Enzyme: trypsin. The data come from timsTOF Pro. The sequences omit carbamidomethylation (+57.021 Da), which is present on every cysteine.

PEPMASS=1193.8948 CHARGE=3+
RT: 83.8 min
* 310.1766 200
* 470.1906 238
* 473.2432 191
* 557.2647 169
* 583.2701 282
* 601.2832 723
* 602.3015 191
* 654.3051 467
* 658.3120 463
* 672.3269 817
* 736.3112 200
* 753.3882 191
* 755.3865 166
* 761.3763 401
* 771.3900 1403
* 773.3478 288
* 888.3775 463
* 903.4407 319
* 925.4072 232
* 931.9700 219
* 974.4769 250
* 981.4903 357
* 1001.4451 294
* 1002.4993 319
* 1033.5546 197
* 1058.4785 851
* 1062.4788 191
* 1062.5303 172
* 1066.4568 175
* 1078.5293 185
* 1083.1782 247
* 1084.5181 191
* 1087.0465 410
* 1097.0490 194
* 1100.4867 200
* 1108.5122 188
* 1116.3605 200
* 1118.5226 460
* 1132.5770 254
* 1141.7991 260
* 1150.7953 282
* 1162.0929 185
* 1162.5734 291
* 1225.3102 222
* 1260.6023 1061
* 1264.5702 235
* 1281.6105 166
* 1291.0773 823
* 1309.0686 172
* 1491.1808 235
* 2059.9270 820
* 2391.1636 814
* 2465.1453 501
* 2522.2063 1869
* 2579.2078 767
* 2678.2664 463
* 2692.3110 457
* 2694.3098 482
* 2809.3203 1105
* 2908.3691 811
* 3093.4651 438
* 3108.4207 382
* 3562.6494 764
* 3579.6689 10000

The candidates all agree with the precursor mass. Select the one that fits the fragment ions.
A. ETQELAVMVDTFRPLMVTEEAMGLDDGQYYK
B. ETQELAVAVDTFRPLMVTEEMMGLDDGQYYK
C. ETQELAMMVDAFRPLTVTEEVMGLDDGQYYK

A - ETQELAVMVDTFRPLMVTEEAMGLDDGQYYK.

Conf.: secure
Peak assignments: 310.1766 is y2 | 473.2432 is y3 | 658.3120 is y5 | 773.3478 is y6 | 888.3775 is y7 | 1001.4451 is y8 | 1058.4785 is y9 | 925.4072 is y16++ | 2059.9270 is y18 | 1108.5122 is y19++ | 2678.2664 is y23 | 2809.3203 is y24 | 2908.3691 is y25 | 601.2832 is b5 | 672.3269 is b6 | 771.3900 is b7 | 2391.1636 is b21 | 2522.2063 is b22 | 2579.2078 is b23 | 2692.3110 is b24 | 470.1906 is b4-H2O | 583.2701 is b5-H2O | 654.3051 is b6-H2O | 753.3882 is b7-H2O | 1087.0465 is b19-H2O++ | 1281.6105 is b23-NH3++ | 3579.6689 is parent